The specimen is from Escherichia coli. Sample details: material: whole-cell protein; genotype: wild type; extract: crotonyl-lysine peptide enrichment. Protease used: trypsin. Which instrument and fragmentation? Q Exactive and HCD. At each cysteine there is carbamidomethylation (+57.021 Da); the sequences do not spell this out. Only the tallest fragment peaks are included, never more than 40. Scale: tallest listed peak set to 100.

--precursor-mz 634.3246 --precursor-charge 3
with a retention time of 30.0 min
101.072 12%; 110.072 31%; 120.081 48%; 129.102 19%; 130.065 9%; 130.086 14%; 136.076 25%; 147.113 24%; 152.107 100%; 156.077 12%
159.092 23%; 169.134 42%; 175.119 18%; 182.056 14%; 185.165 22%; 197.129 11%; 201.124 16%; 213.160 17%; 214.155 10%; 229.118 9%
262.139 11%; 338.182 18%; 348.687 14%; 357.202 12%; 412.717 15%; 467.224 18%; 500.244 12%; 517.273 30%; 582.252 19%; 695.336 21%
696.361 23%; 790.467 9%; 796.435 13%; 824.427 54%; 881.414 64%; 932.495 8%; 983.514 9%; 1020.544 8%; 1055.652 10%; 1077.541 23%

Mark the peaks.
175.119 → y_1
338.182 → y_2
467.224 → y_3
582.252 → y_4
695.336 → y_5
881.414 → y_6
1077.541 → y_8
500.244 → b_4
696.361 → b_5
348.687 → b_5 2+
824.427 → b_6
412.717 → b_6 2+
1020.544 → b_8
796.435 → a_6
169.134 → internal-PV-CO
197.129 → internal-PV
201.124 → internal-LD-CO
229.118 → internal-LD
101.072 → imm Q
136.076 → imm Y
159.092 → imm W

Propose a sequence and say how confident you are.
1. LRDDK(cr)QPVWLDEYR 99%

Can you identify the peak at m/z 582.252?
It is y_4 at m/z 582.252: the last 4 residues (DEYR), charge 1+.

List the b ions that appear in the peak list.
b4, b5, b6 and b8.

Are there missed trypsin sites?
Yes: after R2 (1 in all).

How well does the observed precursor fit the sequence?
Expected m/z 634.3232; deviation +2.1 ppm.